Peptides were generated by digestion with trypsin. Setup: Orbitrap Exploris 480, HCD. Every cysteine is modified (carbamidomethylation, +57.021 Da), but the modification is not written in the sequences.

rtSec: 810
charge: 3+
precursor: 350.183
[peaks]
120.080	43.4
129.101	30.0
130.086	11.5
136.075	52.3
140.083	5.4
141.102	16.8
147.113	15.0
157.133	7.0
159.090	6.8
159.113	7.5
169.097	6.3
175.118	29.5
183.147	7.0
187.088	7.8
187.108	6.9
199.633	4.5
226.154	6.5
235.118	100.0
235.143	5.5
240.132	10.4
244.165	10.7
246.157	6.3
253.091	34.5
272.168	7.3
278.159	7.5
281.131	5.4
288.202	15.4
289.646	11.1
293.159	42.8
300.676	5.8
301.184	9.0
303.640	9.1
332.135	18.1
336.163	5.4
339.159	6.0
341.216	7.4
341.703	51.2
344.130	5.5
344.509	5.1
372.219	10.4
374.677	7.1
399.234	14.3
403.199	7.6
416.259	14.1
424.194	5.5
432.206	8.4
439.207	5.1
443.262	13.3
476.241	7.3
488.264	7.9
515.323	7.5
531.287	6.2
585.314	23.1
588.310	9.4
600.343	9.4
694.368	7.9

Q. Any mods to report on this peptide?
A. Modifications to report: none.

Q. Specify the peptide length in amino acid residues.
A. Residue count: 10.

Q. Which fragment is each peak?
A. 147.113 = y1+ +K; 244.165 = y2+ +P; 301.184 = y3+ +G; 372.219 = y4+ +A; 443.262 = y5+ +A; 694.368 = y7+ +NH; 476.241 = y9++ +AW; 169.097 = b2+ +PA; 303.640 = b5++ +WNH; 339.159 = b6++ +A; 374.677 = b7++ +A; 129.101 = y1-H2O+; 130.086 = y1-NH3+; 226.154 = y2-H2O+; 432.206 = y8-NH3++; 141.102 = a2+; 344.509 = precursor-NH3+++; 159.090 = immonium W

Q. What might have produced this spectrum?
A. PAWNHAAGPK (99%)